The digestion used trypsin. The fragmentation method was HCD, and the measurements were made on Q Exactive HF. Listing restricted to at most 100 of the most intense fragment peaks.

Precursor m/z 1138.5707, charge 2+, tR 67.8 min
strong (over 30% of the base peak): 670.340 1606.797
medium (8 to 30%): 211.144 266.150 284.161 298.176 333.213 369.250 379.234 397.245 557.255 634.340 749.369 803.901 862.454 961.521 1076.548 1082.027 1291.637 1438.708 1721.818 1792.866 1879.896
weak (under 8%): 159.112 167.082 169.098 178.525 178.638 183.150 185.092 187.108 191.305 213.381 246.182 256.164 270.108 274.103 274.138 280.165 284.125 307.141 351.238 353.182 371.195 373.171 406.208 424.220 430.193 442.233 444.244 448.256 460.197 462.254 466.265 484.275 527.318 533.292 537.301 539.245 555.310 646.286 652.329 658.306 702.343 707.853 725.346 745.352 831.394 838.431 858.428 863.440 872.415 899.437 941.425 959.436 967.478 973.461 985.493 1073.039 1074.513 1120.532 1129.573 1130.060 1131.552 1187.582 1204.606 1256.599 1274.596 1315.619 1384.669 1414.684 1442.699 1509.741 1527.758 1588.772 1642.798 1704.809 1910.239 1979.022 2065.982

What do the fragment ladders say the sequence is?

Converting the precursor at m/z 1138.5707 (2+) to neutral mass gives 2275.127 Da.

The y ladder begins at 19.018 (water plus a proton) and is read from the C-terminus:
y2 246.182: +227.164 = tentatively K + V, order unknown
y3 333.213: +87.031 = S
y4 462.254: +129.041 = E
y5 533.292: +71.038 = A
y6 634.340: +101.048 = T
y7 749.369: +115.029 = D
y8 862.454: +113.085 = L/I
y9 961.521: +99.067 = V
y10 1076.548: +115.027 = D
y11 1204.606: +128.058 = Q
y12 1291.637: +87.031 = S
y13 1438.708: +147.071 = F
y14 1509.741: +71.033 = A
y15 1606.797: +97.056 = P
y16 1721.818: +115.021 = D
y17 1792.866: +71.048 = A
y18 1879.896: +87.030 = S
y ion 2065.982: +186.086 = tentatively W, or S + V, order unknown
Gap from the last y ion to MH+: 210.15 = tentatively L/I + P, order unknown

b ladder as read from the N-terminus, with a proton (1.007) as the base:
b2 211.144: +210.137 = tentatively L/I + P, order unknown
b3 298.176: +87.032 = S
b4 397.245: +99.069 = V
b5 484.275: +87.030 = S
b6 555.310: +71.035 = A
b7 670.340: +115.030 = D
b9 838.431: +168.091 = tentatively A + P, order unknown
b10 985.493: +147.062 = F
b ion 1315.619: +330.126 = residues left unassigned
b ion 1414.684: +99.065 = V
b ion 1527.758: +113.074 = L/I
b ion 1642.798: +115.040 = D

Together the steps give <210.137>SVSADPAFSQDVLDTAES<227.164>, with each open stretch written as its mass. Each L may be isoleucine.

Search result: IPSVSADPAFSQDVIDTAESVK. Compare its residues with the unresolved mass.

210.137: IP, 210.137 by calculation
227.164: VK, 227.163 by calculation
Peptide mass: 2275.122 Da (calculated).

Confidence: 99%
What each peak is: 1606.797 = y15, 670.340 = b7, 557.255 = internal PSVSAD, 1291.637 = y12, 1721.818 = y16, 634.340 = y6, 749.369 = y7, 1879.896 = y18, 1438.708 = y13, 266.150 = internal PSV-H2O, 284.161 = internal PSV, 298.176 = b3, 397.245 = b4, 862.454 = y8, 961.521 = y9, 379.234 = b4-H2O, 803.901 = y15(2+), 211.144 = b2, 1792.866 = y17, 333.213 = y3, 369.250 = a4, 1076.548 = y10, 1082.027 = y21(2+), 280.165 = b3-H2O, 985.493 = b10, 1509.741 = y14, 183.150 = a2, 371.195 = internal PSVS, 2065.982 = y20, 185.092 = internal PS, 533.292 = y5, 838.431 = b9, 1588.772 = y15-H2O, 1414.684 = b14, 484.275 = b5, 1204.606 = y11, 537.301 = b6-H2O, 555.310 = b6, 646.286 = internal PAFSQD, 466.265 = b5-H2O, 1129.573 = parent-H2O(2+), 274.103 = internal SAD, 1315.619 = b13, 462.254 = y4, 652.329 = b7-H2O, 1130.060 = parent-NH3(2+), 527.318 = a6, 187.108 = internal SV, 246.182 = y2, 167.082 = internal PS-H2O, 442.233 = internal PSVSA, 1527.758 = b15, 284.125 = internal ADP, 1642.798 = b16, 373.171 = internal VSAD, 1187.582 = y11-NH3, 1704.809 = y16-NH3, 444.244 = y4-H2O, 169.098 = internal PA, 430.193 = internal SQDV, 274.138 = internal SVS, 159.112 = internal SV-CO